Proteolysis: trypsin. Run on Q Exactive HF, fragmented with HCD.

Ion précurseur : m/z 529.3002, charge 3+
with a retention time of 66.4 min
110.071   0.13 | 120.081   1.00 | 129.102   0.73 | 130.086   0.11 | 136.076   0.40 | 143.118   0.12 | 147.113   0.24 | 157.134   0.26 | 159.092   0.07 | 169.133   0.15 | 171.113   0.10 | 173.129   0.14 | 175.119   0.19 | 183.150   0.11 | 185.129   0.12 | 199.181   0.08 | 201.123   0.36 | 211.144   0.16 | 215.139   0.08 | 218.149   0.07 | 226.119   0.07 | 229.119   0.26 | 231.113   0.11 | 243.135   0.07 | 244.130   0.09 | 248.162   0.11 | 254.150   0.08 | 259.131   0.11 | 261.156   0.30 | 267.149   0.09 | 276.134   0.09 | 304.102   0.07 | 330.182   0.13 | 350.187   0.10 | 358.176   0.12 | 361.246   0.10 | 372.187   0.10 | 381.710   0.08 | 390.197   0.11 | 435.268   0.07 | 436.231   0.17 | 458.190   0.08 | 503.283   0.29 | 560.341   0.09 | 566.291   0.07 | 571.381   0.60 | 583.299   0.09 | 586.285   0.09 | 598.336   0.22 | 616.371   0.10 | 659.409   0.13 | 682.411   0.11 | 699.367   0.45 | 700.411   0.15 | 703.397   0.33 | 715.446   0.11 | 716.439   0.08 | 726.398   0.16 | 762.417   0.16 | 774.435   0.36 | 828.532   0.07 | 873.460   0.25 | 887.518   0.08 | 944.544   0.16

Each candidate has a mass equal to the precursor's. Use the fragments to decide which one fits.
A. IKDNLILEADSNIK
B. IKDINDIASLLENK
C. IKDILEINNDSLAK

B; IKDINDIASLLENK. Matched b and y ions: 1 for A, 10 for B and 3 for C.

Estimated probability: 0.99
Identified fragments:
m/z 129.10: y1-H2O
m/z 130.09: y1-NH3
m/z 147.11: y1
m/z 244.13: y2-NH3
m/z 261.16: y2
m/z 350.19: b6++
m/z 372.19: y3-H2O
m/z 390.20: y3
m/z 458.19: internal-DIND
m/z 503.28: y4
m/z 616.37: y5
m/z 699.37: b6
m/z 703.40: y6
m/z 774.44: y7
m/z 887.52: y8